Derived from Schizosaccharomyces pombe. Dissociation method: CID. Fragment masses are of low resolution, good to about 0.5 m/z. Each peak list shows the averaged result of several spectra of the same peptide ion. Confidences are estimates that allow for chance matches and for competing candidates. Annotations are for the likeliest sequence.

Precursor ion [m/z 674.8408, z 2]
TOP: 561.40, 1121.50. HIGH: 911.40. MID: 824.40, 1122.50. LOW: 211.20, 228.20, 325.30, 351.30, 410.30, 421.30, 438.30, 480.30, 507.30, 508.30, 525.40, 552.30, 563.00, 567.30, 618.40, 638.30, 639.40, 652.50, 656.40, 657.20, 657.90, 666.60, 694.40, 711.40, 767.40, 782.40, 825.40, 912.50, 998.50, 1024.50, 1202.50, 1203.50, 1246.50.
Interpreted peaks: y3+ +GFK (351.30), y4+ +E (480.30), y5+ +S (567.30), y6+ +A (638.30), y7+ +E (767.40), y8+ +G (824.40), y9+ +S (911.40), y10+ +I (1024.50), y11+ +P (1121.50), y11++ (561.40), y12++ +N (618.40), b2+ +IN (228.20), b4+ +PI (438.30), b5+ +S (525.40), b7+ +GE (711.40), b8+ +A (782.40), b10+ +SE (998.50), b12+ +GF (1202.50), y11-H2O++ (552.30), b4-NH3+ (421.30), b5-H2O+ (507.30), b5-NH3+ (508.30), b7-NH3+ (694.40), y8+ isotope (825.40), y9+ isotope (912.50), y11+ isotope (1122.50), b12+ isotope (1203.50)
Best match: INPISGEASEGFK - very high
PTMs: none; Molecular formula: C59H93N15O21; Calculated mass: 1347.6670 Da; Share of listed intensity explained: 91%; Source protein: Cytochrome c oxidase polypeptide 5, mitochondrial (cox5, O74988); Position in protein: 156-168; Taxon: Schizosaccharomyces pombe